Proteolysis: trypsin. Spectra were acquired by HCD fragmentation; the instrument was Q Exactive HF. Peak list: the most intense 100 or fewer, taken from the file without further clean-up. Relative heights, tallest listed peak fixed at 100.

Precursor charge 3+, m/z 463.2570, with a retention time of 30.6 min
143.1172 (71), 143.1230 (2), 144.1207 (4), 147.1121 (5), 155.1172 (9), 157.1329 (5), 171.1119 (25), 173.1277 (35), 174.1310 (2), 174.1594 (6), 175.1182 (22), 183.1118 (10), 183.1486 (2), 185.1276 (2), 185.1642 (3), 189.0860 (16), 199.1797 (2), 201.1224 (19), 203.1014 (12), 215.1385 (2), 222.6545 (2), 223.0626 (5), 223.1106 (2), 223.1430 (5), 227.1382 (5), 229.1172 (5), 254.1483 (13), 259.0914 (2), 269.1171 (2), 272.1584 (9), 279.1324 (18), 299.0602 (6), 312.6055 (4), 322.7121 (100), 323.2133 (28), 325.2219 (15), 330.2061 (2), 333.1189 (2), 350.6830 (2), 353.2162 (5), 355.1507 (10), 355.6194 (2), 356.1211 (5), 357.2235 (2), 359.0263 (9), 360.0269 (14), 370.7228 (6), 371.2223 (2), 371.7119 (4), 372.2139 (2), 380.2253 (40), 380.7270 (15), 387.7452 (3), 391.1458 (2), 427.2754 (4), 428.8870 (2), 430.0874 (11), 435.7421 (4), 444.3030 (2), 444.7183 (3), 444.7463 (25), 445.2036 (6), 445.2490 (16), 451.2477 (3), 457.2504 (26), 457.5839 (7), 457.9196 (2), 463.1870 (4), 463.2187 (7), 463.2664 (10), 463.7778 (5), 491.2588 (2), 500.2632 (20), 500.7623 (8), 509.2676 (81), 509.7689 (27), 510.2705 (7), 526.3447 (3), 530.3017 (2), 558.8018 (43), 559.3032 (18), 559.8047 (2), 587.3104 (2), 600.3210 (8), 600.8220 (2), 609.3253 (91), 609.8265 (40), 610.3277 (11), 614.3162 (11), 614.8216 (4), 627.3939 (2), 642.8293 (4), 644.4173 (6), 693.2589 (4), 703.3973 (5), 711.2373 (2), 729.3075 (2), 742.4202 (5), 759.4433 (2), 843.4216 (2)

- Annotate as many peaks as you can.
  175.1182 (y1), 444.3030 (y3), 222.6545 (y3++), 644.4173 (y5), 322.7121 (y5++), 759.4433 (y6), 380.2253 (y6++), 444.7463 (y7++), 509.2676 (y8++), 558.8018 (y9++), 609.3253 (y10++), 171.1119 (b2), 272.1584 (b3), 427.2754 (y3-NH3), 526.3447 (y4-NH3), 627.3939 (y5-NH3), 742.4202 (y6-NH3), 371.7119 (y6-NH3++), 435.7421 (y7-H2O++), 600.3210 (y10-H2O++), 254.1483 (b3-H2O), 353.2162 (b4-H2O), 143.1172 (a2), 457.2504 (parent-H2O+++), 173.1277 (int. TV-CO), 183.1118 (int. TV-H2O), 201.1224 (int. TV), 215.1385 (int. LT), 229.1172 (int. VE), 259.0914 (int. EQ(deam)), 144.1207 (a2 M+1), 174.1310 (int. TV-CO M+1), 323.2133 (y5++ M+1), 372.2139 (y6-NH3++ M+1), 380.7270 (y6++ M+1), 445.2490 (y7++ M+1), 457.5839 (parent-H2O+++ M+1), 457.9196 (parent-H2O+++ M+2), 509.7689 (y8++ M+1), 510.2705 (y8++ M+2), 559.3032 (y9++ M+1), 559.8047 (y9++ M+2), 600.8220 (y10-H2O++ M+1), 609.8265 (y10++ M+1), 610.3277 (y10++ M+2)

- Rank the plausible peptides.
  GLTVEQ(deam)DTVLRR
Confidence: 99%
Next best: none

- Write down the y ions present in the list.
  y1, y3, y5, y6, y7, y8, y9 and y10.

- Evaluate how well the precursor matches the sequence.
  That is an error of +1.8 ppm, since the calculated m/z is 463.2562.

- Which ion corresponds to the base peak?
  m/z 322.7121 represents y5++, namely the last 5 residues (TVLRR), charge 2+.